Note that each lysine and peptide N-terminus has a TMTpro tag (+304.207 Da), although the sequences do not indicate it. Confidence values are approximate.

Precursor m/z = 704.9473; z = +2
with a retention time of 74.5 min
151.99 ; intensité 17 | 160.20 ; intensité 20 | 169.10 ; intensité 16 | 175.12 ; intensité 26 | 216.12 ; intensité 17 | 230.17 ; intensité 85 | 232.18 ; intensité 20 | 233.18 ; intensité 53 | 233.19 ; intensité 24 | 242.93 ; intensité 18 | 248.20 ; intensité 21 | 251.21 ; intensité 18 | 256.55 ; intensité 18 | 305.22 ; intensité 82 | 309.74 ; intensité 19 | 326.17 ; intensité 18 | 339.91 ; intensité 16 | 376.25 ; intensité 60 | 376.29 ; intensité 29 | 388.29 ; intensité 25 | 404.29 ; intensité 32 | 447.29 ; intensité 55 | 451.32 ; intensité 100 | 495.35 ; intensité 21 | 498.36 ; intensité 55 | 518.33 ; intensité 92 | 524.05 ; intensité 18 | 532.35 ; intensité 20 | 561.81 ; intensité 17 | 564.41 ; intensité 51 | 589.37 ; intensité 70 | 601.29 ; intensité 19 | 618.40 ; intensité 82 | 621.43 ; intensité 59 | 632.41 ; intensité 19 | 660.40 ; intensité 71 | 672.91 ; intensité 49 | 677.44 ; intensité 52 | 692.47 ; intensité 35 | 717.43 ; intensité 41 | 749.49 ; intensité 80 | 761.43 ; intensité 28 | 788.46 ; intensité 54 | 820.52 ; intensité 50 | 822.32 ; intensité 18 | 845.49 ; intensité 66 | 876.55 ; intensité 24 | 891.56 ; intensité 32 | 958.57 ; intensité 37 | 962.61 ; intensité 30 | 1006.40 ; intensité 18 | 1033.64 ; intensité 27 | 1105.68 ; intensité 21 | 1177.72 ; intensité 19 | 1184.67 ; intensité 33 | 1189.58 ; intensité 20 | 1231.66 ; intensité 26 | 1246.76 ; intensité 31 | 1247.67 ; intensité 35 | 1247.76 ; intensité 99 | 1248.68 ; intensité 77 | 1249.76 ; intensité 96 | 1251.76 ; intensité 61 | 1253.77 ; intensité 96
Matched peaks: y1 at 451.32 | y2 at 564.41 | y3 at 621.43 | y4 at 692.47 | y5 at 749.49 | y6 at 820.52 | y7 at 891.56 | y8 at 962.61 | y9 at 1033.64 | b1 at 376.25 | b2 at 447.29 | b3 at 518.33 | b4 at 589.37 | b5 at 660.40 | b6 at 717.43 | b7 at 788.46 | b8 at 845.49 | b9 at 958.57 | a5 at 632.41 | intact tag at 305.22
Best match: AAAAAGAGLK
Reliability: near certain
PTMs: only the fixed ones
Formula: C50[13C]14H111N13[15N]4O17
Theoretical neutral mass: 1407.8695 Da
Precursor mass error: +7.5 ppm
Share of listed intensity explained: 42%
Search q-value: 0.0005
Protein: AHNAK nucleoprotein 2 (Ahnak2, A0A7N9VR94)
Observed mass: 1407.880 Da

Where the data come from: This sample is of Mus musculus origin. Experimental condition: run type: fraction series; material: hippocampus; fraction: 6. Enzyme: trypsin. Which instrument and fragmentation? Orbitrap Exploris 480 and HCD.